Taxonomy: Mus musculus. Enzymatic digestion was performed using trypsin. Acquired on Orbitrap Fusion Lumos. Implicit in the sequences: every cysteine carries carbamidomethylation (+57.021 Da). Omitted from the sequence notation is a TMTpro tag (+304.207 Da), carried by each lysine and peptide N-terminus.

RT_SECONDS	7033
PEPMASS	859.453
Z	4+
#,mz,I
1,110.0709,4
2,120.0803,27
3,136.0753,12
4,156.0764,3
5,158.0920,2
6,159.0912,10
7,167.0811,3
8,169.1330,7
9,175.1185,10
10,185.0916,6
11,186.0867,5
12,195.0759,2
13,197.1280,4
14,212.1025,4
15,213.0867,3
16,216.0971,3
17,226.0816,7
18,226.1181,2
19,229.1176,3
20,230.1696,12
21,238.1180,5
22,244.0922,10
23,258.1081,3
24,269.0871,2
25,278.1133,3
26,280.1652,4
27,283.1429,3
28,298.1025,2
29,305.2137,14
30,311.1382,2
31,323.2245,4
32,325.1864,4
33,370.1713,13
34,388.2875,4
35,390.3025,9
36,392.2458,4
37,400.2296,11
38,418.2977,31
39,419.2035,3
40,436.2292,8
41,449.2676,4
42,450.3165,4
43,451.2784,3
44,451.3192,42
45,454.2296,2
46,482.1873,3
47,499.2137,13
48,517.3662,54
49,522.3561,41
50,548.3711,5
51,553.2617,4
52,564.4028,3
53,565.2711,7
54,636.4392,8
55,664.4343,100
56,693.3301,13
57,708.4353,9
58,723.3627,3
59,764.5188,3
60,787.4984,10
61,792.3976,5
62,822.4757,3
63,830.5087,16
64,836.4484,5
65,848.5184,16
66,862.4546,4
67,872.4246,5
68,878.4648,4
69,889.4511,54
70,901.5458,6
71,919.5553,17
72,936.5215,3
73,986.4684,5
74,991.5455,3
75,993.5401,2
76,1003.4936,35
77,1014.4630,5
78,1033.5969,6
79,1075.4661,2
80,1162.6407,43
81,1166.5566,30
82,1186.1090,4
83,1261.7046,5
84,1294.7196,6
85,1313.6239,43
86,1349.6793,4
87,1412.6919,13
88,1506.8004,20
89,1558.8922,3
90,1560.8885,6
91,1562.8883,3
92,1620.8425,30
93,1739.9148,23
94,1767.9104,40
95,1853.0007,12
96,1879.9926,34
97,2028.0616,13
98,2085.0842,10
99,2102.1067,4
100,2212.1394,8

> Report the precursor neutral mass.
The value is 3433.783 Da, the product of (m/z − 1.00728) and 4.

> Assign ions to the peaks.
mz,ion
451.3192,y1 +K
522.3561,y2 +A
708.4353,y3 +W
822.4757,y4 +N
936.5215,y5 +N
993.5401,y6 +G
392.2458,b1 +S
449.2676,b2 +G
878.4648,b6
991.5455,b7 +L
1294.7196,b9 +FR
1506.8004,b11 +PD
1620.8425,b12 +N
1767.9104,b13 +F
2028.0616,b15 +IF
2085.0842,b16 +G
1186.1090,b19^2 +QTG
1739.9148,a13
186.0867,internal-GAG
120.0803,F immonium
159.0912,W immonium
305.2137,intact tag

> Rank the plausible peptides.
SGPFGQLFRPDNFIFGQTGAGNNWAK
Probability correct: 99%
Likely co-fragmented peptide: IVFPSANEVFYNPVQEFNR (3+), giving y1 175.1185, y3 436.2292, b2 517.3662, y4 565.2711, b3 664.4343, y5 693.3301, y6 792.3976, b5 848.5184, y7 889.4511, b6 919.5553, y8 1003.4936, b7 1033.5969, b8 1162.6407, y9 1166.5566, b9 1261.7046, y10 1313.6239, y11 1412.6919